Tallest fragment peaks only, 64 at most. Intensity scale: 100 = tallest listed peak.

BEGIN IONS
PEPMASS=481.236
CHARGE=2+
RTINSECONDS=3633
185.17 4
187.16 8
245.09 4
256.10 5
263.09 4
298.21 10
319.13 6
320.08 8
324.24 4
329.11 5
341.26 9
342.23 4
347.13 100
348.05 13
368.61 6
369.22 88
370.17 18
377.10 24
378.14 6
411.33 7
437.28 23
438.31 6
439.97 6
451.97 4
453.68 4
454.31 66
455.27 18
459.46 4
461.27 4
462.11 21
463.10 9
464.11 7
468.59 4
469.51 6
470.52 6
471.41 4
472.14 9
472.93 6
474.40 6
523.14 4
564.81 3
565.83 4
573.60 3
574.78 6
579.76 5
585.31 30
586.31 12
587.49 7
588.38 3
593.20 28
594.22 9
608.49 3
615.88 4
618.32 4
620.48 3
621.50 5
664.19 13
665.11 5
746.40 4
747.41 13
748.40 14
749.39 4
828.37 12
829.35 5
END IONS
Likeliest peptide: ALLALCGGED (very high)
Modifications: none
Monoisotopic mass: 960.4586 Da
Intensity explained: 51%
Backbone bonds with an ion: 7 of 9
Stretches of unproven order: A1-L2, L5-C6
Fragment assignments: 263.09 is y2, 320.08 is y3, 377.10 is y4, 593.20 is y6, 664.19 is y7, 185.17 is b2, 298.21 is b3, 369.22 is b4, 585.31 is b6, 828.37 is b9, 245.09 is y2-H2O, 462.11 is y5-H2O, 341.26 is a4, 454.31 is a5, 472.14 is precursor-H2O++, 370.17 is b4 isotope, 378.14 is y4 isotope, 586.31 is b6 isotope, 594.22 is y6 isotope, 665.11 is y7 isotope, 829.35 is b9 isotope

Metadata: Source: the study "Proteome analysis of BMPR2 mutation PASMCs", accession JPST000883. Organism: Mus musculus. For digestion, trypsin was used. The instrument used was Orbitrap Fusion ETD. MS2 resolution: low (0.5 m/z tolerance).